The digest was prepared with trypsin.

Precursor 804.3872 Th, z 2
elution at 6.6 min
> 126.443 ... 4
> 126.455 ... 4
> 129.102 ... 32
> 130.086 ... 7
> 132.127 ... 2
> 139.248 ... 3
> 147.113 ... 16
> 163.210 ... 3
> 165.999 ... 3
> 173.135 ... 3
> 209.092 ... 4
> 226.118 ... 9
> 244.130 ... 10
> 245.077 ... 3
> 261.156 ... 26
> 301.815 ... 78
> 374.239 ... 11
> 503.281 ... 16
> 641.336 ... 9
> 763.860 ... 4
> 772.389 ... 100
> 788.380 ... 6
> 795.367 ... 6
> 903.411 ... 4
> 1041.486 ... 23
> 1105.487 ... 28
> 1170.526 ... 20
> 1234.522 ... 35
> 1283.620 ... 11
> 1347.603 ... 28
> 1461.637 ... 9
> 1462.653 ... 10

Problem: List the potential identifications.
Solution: RVQQEM(+15.99)TTDELNK - confident

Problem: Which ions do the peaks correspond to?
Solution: {"147.113": "y1 +K", "261.156": "y2 +N", "374.239": "y3 +L", "503.281": "y4 +E", "641.336": "b5", "788.380": "b6 +M(+15.99)", "1105.487": "b9 +TTD", "1234.522": "b10 +E", "1347.603": "b11 +L", "1461.637": "b12 +N", "129.102": "y1-18", "130.086": "y1-17", "244.130": "y2-17", "1283.620": "b11-64", "772.389": "p-64(2+)", "1462.653": "b12+i"}

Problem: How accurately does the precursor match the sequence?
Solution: Taking 804.3883 as the calculated m/z, the error equals -1.4 ppm.

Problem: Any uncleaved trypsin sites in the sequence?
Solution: After R1; 1 in total.